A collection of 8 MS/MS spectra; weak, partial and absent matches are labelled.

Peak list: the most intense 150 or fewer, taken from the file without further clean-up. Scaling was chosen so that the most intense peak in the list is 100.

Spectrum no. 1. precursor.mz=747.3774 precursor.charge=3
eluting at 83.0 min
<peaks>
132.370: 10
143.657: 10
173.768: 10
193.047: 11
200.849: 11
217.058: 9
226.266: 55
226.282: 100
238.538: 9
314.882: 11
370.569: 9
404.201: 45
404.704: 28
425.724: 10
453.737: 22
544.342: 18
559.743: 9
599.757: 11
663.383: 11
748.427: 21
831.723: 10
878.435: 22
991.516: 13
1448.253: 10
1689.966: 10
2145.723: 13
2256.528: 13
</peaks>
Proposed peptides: unidentified
Precursor neutral mass: 2239.110 Da

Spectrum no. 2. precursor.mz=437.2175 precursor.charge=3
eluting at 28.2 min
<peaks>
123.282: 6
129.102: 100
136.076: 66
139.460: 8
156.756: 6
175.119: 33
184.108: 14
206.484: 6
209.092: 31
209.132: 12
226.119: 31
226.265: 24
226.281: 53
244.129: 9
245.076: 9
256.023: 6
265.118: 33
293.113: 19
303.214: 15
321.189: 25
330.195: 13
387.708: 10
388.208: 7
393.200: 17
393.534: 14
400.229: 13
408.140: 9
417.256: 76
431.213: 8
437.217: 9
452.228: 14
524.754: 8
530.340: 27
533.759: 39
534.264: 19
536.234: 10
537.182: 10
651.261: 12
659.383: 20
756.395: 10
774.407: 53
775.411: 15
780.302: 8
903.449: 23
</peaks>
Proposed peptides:
* YEDKEVQRDK | 70%
* none of these | 30%
Precursor neutral mass: 1308.631 Da
Identified fragments:
y6: 774.407
y6^2+: 387.708
b2: 293.113
b3: 408.140
b4: 536.234
b8^2+: 524.754
y1-18: 129.102
y2-18: 244.129
y3-18: 400.229
y6-18: 756.395
a2: 265.118
parent-18^3+: 431.213
parent^3+: 437.217
Y immonium: 136.076
y6^2+ isotope: 388.208
y6 isotope: 775.411

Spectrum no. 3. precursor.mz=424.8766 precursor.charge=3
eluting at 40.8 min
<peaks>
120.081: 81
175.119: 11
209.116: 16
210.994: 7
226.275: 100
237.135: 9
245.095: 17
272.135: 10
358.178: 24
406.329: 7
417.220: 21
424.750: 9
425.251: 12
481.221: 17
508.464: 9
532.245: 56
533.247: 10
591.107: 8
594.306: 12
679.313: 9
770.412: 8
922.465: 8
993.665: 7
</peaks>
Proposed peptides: no reliable match
Precursor neutral mass: 1271.608 Da

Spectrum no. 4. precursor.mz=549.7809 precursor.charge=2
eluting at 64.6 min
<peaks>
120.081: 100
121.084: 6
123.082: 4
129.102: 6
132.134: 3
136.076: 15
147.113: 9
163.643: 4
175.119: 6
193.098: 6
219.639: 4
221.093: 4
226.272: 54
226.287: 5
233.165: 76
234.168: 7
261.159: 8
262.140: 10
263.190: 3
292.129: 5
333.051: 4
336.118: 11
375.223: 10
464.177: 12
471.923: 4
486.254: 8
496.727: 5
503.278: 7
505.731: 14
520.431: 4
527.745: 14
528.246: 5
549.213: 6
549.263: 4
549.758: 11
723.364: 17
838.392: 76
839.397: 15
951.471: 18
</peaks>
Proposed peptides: none found
Precursor neutral mass: 1097.547 Da

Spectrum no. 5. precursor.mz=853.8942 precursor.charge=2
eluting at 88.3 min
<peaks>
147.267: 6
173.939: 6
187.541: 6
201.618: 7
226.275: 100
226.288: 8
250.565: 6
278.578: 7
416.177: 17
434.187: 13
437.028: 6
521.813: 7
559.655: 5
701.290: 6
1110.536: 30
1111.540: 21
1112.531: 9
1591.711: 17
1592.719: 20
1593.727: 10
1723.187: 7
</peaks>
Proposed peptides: no peptide assigned
Precursor neutral mass: 1705.774 Da

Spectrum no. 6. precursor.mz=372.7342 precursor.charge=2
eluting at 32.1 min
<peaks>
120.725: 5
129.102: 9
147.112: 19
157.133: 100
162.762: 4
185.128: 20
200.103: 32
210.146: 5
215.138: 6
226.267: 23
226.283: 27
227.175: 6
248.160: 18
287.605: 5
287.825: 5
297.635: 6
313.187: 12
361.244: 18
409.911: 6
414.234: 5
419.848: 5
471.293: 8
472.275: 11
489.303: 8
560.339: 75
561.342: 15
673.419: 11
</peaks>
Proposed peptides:
* ALAQLTK | 98%
PTMs: none
Mass error: -0.4 ppm
Matched intensity: 79%
Backbone bonds with an ion: 6 of 6
Precursor neutral mass: 743.454 Da
Identified fragments:
y1: 147.112
y2: 248.160
y3: 361.244
y4: 489.303
y5: 560.339
y6: 673.419
b2: 185.128
y1-18: 129.102
y4-18: 471.293
y4-17: 472.275
a2: 157.133
int. AQ: 200.103
int. LT: 215.138
int. LAQ: 313.187
int. AQLT: 414.234
y5 isotope: 561.342

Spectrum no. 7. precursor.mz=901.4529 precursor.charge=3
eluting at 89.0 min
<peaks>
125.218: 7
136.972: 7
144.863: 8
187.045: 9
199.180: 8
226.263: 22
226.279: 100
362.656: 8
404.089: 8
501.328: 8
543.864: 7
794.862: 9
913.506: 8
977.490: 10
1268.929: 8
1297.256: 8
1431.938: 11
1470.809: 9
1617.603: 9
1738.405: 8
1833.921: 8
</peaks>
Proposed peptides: not identified
Precursor neutral mass: 2701.337 Da

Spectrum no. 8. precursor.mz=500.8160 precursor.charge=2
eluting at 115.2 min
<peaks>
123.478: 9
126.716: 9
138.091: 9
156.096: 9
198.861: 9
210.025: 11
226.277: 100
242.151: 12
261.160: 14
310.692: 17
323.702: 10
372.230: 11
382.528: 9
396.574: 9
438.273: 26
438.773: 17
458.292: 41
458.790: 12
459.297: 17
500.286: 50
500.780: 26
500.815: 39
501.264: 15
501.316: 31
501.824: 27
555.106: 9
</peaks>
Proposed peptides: none found
Precursor neutral mass: 999.617 Da

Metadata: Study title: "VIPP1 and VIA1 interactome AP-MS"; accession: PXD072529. Species in the dataset: Synechocystis sp. PCC 6803 and Chlamydomonas reinhardtii. Conditions of this sample: extract: co-immunoprecipitation eluate, in-gel trypsin digest. Enzyme: trypsin. Fragmentation was carried out by HCD.